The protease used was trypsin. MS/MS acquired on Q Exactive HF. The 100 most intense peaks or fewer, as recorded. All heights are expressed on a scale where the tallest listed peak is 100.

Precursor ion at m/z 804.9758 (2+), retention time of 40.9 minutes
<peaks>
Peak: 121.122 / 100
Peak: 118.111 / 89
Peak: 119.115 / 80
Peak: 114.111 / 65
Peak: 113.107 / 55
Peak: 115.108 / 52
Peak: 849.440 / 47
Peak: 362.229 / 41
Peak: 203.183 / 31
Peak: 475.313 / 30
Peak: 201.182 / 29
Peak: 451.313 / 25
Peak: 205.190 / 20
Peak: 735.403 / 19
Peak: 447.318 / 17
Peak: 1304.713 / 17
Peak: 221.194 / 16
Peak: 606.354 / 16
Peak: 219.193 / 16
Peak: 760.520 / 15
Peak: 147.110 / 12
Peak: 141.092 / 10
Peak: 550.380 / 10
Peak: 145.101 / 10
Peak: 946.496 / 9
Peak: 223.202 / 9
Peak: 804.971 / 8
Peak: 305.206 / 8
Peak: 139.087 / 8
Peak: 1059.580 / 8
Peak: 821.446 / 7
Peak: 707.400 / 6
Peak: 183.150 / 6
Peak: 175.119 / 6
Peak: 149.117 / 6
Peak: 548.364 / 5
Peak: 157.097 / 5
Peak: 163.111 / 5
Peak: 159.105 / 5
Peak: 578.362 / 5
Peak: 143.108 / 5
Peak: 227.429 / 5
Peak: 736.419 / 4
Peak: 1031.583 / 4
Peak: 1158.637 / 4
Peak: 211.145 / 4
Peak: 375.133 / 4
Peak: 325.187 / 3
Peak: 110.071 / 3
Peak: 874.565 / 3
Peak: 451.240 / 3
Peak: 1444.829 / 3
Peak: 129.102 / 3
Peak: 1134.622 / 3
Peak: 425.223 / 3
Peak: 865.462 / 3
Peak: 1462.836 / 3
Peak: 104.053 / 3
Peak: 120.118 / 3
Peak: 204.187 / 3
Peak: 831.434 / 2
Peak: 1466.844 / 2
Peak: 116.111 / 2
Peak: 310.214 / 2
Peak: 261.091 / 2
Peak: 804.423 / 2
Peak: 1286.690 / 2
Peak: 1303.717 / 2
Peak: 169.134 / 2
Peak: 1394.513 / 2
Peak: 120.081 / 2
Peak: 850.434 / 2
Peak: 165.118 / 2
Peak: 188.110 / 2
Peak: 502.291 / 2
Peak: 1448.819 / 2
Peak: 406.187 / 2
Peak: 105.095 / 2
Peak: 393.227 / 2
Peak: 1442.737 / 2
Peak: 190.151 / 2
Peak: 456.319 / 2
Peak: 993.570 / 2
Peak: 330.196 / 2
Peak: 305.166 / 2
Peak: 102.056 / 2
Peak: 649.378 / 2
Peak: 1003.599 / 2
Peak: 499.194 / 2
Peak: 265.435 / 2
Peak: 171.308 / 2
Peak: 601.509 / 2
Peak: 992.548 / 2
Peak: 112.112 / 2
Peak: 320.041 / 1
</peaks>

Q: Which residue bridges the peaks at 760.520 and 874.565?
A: The distance between the peaks is 114.045, which fits the residue mass of asparagine (N), 114.043.

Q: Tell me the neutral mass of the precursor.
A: 1607.937 Da; that is (m/z − 1.00728) times 2.

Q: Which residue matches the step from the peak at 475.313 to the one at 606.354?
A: The separation is 131.041, consistent with methionine (M) at residue mass 131.040.

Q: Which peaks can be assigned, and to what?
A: 451.313 -> y1; 550.380 -> y2; 760.520 -> y4; 874.565 -> y5; 1003.599 -> y6; 1134.622 -> y7; 362.229 -> b1; 475.313 -> b2; 606.354 -> b3; 735.403 -> b4; 849.440 -> b5; 946.496 -> b6; 1059.580 -> b7; 1158.637 -> b8; 831.434 -> b5-H2O; 447.318 -> a2; 578.362 -> a3; 707.400 -> a4; 821.446 -> a5; 1031.583 -> a7; 183.150 -> int PI-CO; 211.145 -> int PI; 325.187 -> int NPI; 375.133 -> int MEN; 102.056 -> Imm-E; 104.053 -> Imm-M; 113.107 -> reporter; 114.111 -> reporter; 115.108 -> reporter; 116.111 -> reporter; 118.111 -> reporter; 119.115 -> reporter; 120.118 -> reporter; 121.122 -> reporter

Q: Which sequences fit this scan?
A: (itraq8)-GIMENPIVK(itraq8) (confident)

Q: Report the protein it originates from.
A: Protein associated with LIN7 2, MAGUK p55 family member (PALS2, A0A452F838), residues 27 to 35; it is shared, with other genes numbering 1.

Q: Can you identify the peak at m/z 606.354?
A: Peak at m/z 606.354, assigned b3: the first 3 residues (GIM), charge 1+.

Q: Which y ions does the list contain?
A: y1, y2, y4, y5, y6 and y7.